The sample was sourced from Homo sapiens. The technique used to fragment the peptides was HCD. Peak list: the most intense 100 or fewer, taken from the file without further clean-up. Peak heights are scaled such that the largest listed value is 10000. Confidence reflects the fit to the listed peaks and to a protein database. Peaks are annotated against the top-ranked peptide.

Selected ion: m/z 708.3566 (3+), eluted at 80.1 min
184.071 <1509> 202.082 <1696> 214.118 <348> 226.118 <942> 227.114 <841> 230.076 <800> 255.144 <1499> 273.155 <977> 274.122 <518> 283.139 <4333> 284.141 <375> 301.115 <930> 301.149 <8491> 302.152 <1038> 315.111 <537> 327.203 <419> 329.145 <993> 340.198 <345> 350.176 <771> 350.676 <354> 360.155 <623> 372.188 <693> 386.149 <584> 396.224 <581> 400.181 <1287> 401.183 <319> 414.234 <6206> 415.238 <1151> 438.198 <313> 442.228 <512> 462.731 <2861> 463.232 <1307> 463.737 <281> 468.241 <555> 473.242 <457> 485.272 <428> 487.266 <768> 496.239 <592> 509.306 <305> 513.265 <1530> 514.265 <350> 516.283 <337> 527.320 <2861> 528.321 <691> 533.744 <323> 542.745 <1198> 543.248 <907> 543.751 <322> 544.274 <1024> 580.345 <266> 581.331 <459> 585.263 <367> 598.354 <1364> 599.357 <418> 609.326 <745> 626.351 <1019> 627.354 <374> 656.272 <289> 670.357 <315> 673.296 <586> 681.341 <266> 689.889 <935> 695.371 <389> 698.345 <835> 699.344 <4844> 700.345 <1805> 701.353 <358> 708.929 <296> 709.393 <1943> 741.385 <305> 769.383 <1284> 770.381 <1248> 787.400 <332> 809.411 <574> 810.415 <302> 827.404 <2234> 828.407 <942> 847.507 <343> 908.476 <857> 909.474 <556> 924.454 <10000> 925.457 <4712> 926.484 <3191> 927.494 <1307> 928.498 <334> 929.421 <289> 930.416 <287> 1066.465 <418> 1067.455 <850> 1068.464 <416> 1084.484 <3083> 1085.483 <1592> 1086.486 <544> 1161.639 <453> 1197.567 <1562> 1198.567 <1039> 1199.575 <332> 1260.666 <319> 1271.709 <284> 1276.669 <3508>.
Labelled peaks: y2 +AH at 227.114, y3 +L at 340.198, y4 +F at 487.266, y6 +PD at 699.344, y6++ at 350.176, y8 +GA at 827.404, y9 +P at 924.454, y9++ at 462.731, y10 +C(cam) at 1084.484, y10++ at 542.745, y11 +I at 1197.567, b2 +(carb)-GT at 202.082, b3 +V at 301.149, b4 +L at 414.234, b5 +L at 527.320, b6 +A at 598.354, b9 +DNV at 926.484, y6-H2O at 681.341, y10-H2O at 1066.465, y10-H2O++ at 533.744, b2-H2O at 184.071, b3-H2O at 283.139, b4-H2O at 396.224, b5-H2O at 509.306, b6-H2O at 580.345, b7-H2O at 695.371, b8-H2O at 809.411, b9-H2O at 908.476, a3 at 273.155, internal NV at 214.118, internal PGA at 226.118, internal DN at 230.076, internal IC(cam) at 274.122, internal ADN at 301.115, internal C(cam)PG at 315.111, internal NVI at 327.203, internal DNV at 329.145, internal PDF at 360.155, internal C(cam)PGA at 386.149, internal ADNV at 400.181, internal PGAPD at 438.198, internal DNVI at 442.228, internal PDFL at 473.242, internal PDFLA at 544.274, internal PGAPDF at 585.263, b3-H2O M+1 at 284.141, b3 M+1 at 302.152, y6++ M+1 at 350.676, internal ADNV M+1 at 401.183, b4 M+1 at 415.238, y9++ M+1 at 463.232, y9++ M+2 at 463.737, b5 M+1 at 528.321, y10++ M+1 at 543.248, y10++ M+2 at 543.751, b6 M+1 at 599.357, y6 M+1 at 700.345, y6 M+2 at 701.353, b8-H2O M+1 at 810.415, y8 M+1 at 828.407, b9-H2O M+1 at 909.474, y9 M+1 at 925.457, b9 M+1 at 927.494, b9 M+2 at 928.498, y10 M+1 at 1085.483, y10 M+2 at 1086.486, y11 M+1 at 1198.567, y11 M+2 at 1199.575
Candidates, best first:
  (carb)-GTVLLADNVIC(cam)PGAPDFLAH: firm, 99%
Molecular formula: C94H147N25O29S
Precursor mass error: -1.8 ppm
Intensity explained: 80%
Protein: Catechol O-methyltransferase (COMT, P21964)
Protein's organism: Homo sapiens
Observed mass: 2122.048 Da